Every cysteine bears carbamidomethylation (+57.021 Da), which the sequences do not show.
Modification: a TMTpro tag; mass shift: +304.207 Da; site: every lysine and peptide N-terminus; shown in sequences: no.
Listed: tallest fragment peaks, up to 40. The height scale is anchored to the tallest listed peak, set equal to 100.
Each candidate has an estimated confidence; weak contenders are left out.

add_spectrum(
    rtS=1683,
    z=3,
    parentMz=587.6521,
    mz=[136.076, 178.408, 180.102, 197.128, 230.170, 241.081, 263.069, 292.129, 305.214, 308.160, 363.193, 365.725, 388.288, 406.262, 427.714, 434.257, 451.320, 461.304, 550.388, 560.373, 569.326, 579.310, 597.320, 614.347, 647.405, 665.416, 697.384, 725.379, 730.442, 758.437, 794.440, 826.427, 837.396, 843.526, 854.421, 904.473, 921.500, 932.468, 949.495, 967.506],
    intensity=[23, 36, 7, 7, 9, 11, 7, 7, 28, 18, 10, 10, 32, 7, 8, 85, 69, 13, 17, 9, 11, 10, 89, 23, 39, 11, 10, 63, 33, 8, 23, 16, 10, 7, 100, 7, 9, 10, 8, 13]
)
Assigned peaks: 854.421 -> b4 | 597.320 -> b2 | 434.257 -> b1 | 451.320 -> y1 | 725.379 -> b3 | 647.405 -> y3 | 730.442 -> y4-CH4SO | 305.214 -> tag ion | 794.440 -> y4 | 136.076 -> immonium Y | 550.388 -> y2 | 826.427 -> a4 | 967.506 -> b5 | 569.326 -> a2 | 579.310 -> b2-H2O | 837.396 -> b4-NH3 | 697.384 -> a3 | 949.495 -> b5-H2O | 292.129 -> internal YQ | 843.526 -> y5-CH4SO | 406.262 -> a1
Proposed peptide: EYQELM(ox)N(-nh3)VK, fairly high, 90%
Mods: oxidation on M6 and ammonia loss on N7 | Chemical formula: C66[13C]14H127N13[15N]4O24S | Calculated monoisotopic mass: 1759.9312 Da | Bonds covered: 8 of 8 | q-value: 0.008 | Measured neutral mass: 1759.934 Da | Residues the ladder does not order: none

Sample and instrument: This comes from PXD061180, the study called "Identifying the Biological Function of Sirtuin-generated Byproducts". Sample source (organism): Homo sapiens. The sample: strain: HCT116; material: cell lysate; extract: soluble fraction after 48-58 °C heat gradient; multiplexed treatments: water control, O-acetyl-ADP-ribose, ADP-ribose, nicotinamide, NAD, AMP (1 mM each). Proteins were proteolysed with trypsin. Note that the data were acquired on Orbitrap Fusion Lumos with HCD fragmentation.